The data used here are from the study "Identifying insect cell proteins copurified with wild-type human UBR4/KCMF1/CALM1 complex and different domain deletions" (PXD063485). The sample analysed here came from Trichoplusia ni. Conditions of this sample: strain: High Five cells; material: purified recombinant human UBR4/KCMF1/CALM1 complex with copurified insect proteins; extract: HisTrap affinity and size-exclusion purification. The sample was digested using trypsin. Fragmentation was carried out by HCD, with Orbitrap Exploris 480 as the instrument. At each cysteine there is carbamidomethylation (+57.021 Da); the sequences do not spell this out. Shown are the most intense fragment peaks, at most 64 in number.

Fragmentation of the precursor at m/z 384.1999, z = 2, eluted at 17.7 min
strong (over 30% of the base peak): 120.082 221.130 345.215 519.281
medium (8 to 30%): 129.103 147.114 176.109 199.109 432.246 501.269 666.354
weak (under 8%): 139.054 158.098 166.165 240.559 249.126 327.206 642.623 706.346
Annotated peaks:
y1	147.114
y3	345.215
y4	432.246
y5	519.281
y6	666.354
b2	249.126
y1-H2O	129.103
y3-H2O	327.206
y5-H2O	501.269
a2	221.130
int PT	199.109
Imm-F	120.082
Peptide call: TFSSPTK [confident]
Mods: none
Calculated monoisotopic mass: 766.3861 Da
Bonds covered: 5 of 6
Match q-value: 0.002
Neutral mass: 766.385 Da